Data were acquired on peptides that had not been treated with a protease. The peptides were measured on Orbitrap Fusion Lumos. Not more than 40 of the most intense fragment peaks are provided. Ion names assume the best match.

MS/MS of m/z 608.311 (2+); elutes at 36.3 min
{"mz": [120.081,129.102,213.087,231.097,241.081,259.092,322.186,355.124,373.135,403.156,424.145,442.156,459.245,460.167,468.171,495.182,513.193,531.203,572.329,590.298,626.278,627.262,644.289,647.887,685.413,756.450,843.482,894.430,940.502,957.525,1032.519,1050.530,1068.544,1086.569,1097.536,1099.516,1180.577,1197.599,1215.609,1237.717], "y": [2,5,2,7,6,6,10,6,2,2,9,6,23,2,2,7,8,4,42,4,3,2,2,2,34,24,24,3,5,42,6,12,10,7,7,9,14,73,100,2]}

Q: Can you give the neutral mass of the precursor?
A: Using (m/z − 1.00728) × 2, the mass is 1214.607 Da.

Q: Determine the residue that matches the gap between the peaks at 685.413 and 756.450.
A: The gap amounts to 71.037; the matching residue is alanine (A) at residue mass 71.037.

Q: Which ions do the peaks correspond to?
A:
y2: 322.186
y3: 459.245
y4: 572.329
y5: 685.413
y6: 756.450
y7: 843.482
y8: 957.525
y9: 1086.569
b2: 259.092
b3: 373.135
b4: 460.167
b5: 531.203
b6: 644.289
b8: 894.430
b9: 1050.530
y8-NH3: 940.502
b2-H2O: 241.081
b3-H2O: 355.124
b4-H2O: 442.156
b5-H2O: 513.193
b6-H2O: 626.278
b6-NH3: 627.262
b9-H2O: 1032.519
a2: 231.097
precursor: 1215.609
imm F: 120.081

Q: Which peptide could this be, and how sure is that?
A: EENSAILHRF (prob. 0.99)